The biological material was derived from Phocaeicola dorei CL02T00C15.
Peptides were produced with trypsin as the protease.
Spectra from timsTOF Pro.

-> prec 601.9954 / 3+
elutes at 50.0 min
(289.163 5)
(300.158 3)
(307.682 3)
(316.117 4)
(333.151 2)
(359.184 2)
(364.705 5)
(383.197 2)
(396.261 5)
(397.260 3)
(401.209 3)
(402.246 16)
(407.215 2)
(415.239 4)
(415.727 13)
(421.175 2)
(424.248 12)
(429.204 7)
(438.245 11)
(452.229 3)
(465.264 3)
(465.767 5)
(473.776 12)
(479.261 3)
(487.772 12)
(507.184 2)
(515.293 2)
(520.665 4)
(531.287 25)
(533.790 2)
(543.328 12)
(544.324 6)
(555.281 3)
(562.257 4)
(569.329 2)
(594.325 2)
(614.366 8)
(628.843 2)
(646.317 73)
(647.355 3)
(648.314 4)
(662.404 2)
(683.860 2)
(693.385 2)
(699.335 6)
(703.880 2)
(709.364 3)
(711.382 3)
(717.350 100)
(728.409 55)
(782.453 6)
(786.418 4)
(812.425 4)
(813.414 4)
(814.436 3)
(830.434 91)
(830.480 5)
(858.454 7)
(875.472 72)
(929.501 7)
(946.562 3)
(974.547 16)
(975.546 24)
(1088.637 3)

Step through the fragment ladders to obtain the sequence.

The precursor is at m/z 601.9954, its charge is 3+, and its neutral mass is 1802.964 Da.

We read the y series from the C-terminus, starting from water plus a proton (19.018):
y2 289.163: +270.145 = a gap, perhaps N + R
y3 402.246: +113.083 = L/I
y4 531.287: +129.041 = E
y5 646.317: +115.030 = D
y6 717.350: +71.033 = A
y7 830.434: +113.084 = L/I
y8 929.501: +99.067 = V
Delta (MH+ - last y): 874.47 = residues not identified by this step

b series, read from the N-terminus, beginning at a proton (1.007):
b? 396.261: +395.254 = residues not identified by this step
b? 543.328: +147.067 = F
b? 614.366: +71.038 = A
b? 728.409: +114.043 = N
b? 875.472: +147.063 = F
b? 974.547: +99.075 = V

Putting the steps together: [395.254 Da]FANFVLADEL[270.145 Da]. This is not a full sequence. Mass does not tell L from I, so L stands for either.

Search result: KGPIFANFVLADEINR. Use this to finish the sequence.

KGPI accounts for the 395.254 gap (calc. 395.253).
NR accounts for the 270.145 gap (calc. 270.144).
Peptide mass: 1802.968 Da (calculated).

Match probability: 99%
Identified fragments:
717.35: y6
830.43: y7
646.32: y5
875.47: b8
728.41: b7
531.29: y4
974.55: b9
402.25: y3
415.73: y7^2
543.33: b5
487.77: b9^2
438.25: b8^2
614.37: b6
929.50: y8
858.45: b8-17
699.34: y6-18
544.32: b10^2
396.26: b4
289.16: y2
364.71: b7^2
316.12: int(ADE)
813.41: y7-17
812.43: y7-18
307.68: b6^2
711.38: b7-17
465.26: y8^2
479.26: b9-17^2
628.84: b12-17^2
359.18: y6^2
407.22: y7-17^2